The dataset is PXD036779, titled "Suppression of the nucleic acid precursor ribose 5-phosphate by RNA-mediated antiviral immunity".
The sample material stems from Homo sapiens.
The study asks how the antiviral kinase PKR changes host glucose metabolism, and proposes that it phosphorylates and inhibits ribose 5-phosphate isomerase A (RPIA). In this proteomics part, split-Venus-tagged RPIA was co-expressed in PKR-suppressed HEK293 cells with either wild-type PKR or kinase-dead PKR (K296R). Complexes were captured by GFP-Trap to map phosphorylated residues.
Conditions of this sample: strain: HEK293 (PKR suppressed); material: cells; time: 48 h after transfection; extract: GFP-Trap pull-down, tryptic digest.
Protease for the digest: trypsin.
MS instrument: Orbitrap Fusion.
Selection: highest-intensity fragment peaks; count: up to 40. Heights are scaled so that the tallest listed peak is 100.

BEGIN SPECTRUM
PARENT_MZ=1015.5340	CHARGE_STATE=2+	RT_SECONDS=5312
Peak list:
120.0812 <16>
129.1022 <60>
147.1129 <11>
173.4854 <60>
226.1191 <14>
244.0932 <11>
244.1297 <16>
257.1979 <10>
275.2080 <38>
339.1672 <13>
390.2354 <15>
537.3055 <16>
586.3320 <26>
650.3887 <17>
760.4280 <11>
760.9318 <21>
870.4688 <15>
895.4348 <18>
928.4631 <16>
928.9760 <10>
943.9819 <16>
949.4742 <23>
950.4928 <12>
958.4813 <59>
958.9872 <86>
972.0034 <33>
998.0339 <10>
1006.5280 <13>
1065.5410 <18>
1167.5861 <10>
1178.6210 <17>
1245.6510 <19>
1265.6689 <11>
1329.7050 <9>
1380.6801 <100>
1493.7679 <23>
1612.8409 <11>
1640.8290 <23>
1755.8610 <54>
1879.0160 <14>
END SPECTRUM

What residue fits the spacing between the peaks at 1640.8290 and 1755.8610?
The match is aspartate (D): gap 115.0320, residue mass 115.0269.

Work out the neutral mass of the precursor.
Mass (neutral) 2029.053 Da, computed as (m/z − 1.00728) × 2.

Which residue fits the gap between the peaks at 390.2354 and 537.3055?
The match is phenylalanine (F): gap 147.0701, residue mass 147.0684.

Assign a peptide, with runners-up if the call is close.
FFTDLRDGIISDIFDKK (99%)

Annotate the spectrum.
120.0812: immonium F
129.1022: y1-H2O
147.1129: y1
244.1297: internal-DK
257.1979: y2-H2O
275.2080: y2
390.2354: y3
537.3055: y4
650.3887: y5
760.4280: y13++
895.4348: b7
1006.5280: prec-H2O++
1065.5410: b9
1178.6210: b10
1380.6801: b12
1493.7679: b13
1612.8409: a14
1640.8290: b14
1755.8610: b15

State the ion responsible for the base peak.
The ion at m/z 1380.6801 is b12, corresponding to the first 12 residues (FFTDLRDGIISD), charge 1+.